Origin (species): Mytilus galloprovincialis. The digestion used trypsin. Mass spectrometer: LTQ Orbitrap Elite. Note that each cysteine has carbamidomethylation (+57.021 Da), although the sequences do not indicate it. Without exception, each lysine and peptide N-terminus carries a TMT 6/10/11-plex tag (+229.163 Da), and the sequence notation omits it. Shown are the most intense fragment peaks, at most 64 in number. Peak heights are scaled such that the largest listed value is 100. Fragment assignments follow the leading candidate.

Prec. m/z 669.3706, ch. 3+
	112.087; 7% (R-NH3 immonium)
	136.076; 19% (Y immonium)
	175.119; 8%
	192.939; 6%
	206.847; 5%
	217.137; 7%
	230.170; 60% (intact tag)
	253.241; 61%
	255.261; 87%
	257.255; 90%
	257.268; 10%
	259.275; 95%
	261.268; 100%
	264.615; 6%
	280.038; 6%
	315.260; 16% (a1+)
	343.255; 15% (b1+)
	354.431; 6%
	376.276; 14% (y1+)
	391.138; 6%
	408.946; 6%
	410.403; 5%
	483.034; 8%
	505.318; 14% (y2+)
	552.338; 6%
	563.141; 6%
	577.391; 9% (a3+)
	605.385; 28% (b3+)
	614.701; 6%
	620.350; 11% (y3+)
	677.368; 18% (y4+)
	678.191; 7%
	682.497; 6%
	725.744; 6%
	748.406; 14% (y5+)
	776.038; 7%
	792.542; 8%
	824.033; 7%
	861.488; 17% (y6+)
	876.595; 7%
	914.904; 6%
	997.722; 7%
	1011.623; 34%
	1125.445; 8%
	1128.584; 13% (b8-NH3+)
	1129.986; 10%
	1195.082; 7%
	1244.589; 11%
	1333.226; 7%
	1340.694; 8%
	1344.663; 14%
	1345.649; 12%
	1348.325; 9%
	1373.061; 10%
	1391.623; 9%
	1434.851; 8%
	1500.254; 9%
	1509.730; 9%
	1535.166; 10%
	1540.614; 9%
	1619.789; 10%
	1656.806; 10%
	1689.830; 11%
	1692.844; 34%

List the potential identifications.
LYVPGRDDLAGDEK
Estimated confidence: firm, 99%
Lower-ranked matches: none

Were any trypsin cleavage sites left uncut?
Missed cleavage count: 1; located after R6.

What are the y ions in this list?
y1, y2, y3, y4, y5 and y6.

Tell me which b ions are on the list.
b1 and b3.

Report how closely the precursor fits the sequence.
The expected m/z is 669.3701, making the error +0.7 ppm.